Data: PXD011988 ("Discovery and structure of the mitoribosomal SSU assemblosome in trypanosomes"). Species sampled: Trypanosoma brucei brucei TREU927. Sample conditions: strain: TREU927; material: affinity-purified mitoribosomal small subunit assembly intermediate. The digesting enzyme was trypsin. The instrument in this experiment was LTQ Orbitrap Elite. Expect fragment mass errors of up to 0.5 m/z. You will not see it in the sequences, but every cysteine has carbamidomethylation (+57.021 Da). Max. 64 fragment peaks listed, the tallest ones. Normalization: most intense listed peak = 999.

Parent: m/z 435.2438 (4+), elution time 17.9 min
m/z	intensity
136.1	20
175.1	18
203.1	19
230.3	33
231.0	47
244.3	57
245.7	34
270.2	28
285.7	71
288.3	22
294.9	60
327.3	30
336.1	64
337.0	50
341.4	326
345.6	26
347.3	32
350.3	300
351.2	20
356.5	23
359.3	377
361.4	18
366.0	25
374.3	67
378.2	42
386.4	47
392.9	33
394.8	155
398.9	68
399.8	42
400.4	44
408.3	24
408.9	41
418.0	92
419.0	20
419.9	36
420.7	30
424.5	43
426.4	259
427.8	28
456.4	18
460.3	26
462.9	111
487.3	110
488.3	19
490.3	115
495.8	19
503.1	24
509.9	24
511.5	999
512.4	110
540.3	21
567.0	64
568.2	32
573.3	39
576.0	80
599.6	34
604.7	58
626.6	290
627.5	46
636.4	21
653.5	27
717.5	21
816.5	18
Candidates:
  HHVLTEPPKPLQWR, probability 0.99
PTMs: none
Chemical formula: C81H124N24O19
Error: -0.8 ppm
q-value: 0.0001
From protein: Uncharacterized protein (Tb09.211.2430, Q38DR3)
Protein positions: 26-39
Observed mass: 1736.946 Da
Assigned peaks:
136.1	20	none
175.1	18	y1
203.1	19	none
230.3	33	none
231.0	47	none
244.3	57	none
245.7	34	none
270.2	28	none
285.7	71	none
288.3	22	none
294.9	60	none
327.3	30	none
336.1	64	none
337.0	50	none
341.4	326	y8(3+)
345.6	26	none
347.3	32	none
350.3	300	y5(2+)
351.2	20	none
356.5	23	none
359.3	377	b6(2+)
361.4	18	none
366.0	25	none
374.3	67	b3
378.2	42	none
386.4	47	none
392.9	33	none
394.8	155	none
398.9	68	none
399.8	42	none
400.4	44	none
408.3	24	none
408.9	41	none
418.0	92	y10(3+)
419.0	20	none
419.9	36	none
420.7	30	none
424.5	43	none
426.4	259	none
427.8	28	none
456.4	18	none
460.3	26	none
462.9	111	y7(2+)
487.3	110	b4
488.3	19	b4 M+1
490.3	115	none
495.8	19	none
503.1	24	none
509.9	24	none
511.5	999	y8(2+)
512.4	110	none
540.3	21	none
567.0	64	none
568.2	32	none
573.3	39	none
576.0	80	y9(2+)
599.6	34	none
604.7	58	none
626.6	290	y10(2+)
627.5	46	none
636.4	21	none
653.5	27	none
717.5	21	b6
816.5	18	none